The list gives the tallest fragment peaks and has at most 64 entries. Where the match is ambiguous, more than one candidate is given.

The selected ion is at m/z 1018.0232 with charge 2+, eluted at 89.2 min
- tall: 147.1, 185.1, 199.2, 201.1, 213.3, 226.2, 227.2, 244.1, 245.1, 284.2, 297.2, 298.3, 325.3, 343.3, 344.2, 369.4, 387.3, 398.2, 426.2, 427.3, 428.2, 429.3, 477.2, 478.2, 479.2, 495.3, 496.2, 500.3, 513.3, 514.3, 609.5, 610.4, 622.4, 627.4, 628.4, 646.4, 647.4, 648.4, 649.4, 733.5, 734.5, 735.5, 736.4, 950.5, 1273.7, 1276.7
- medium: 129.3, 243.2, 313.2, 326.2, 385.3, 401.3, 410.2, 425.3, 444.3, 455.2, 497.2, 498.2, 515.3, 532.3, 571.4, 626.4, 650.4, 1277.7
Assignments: 147.1 -> y1, 622.4 -> y5, 950.5 -> y8, 532.3 -> y9^2, 1273.7 -> y11, 213.3 -> b2, 385.3 -> b4, 500.3 -> b5, 185.1 -> a2
Candidate sequences:
* VIGDDVYPILSLQSC(cam)LDK	good, 90%
Molecular formula: C90H147N21O30S | Theoretical neutral mass: 2034.0343 Da | Precursor mass error: -1.2 ppm | Share of listed intensity explained: 15% | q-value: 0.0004 | Measured neutral mass: 2034.032 Da | Order not fixed by the main ion series: V1-I2, G3-D4, V6-Y7, P8-I9, S11-Q13, S14-D17

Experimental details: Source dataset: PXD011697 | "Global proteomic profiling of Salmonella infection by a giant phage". Sample details: organism: Salmonella enterica serovar Typhimurium; material: cells; medium: M9CA medium with glucose. The proteins had been digested by trypsin. Which instrument? Orbitrap Fusion Lumos. Fragments were measured at unit resolution, so match them within 0.5 m/z.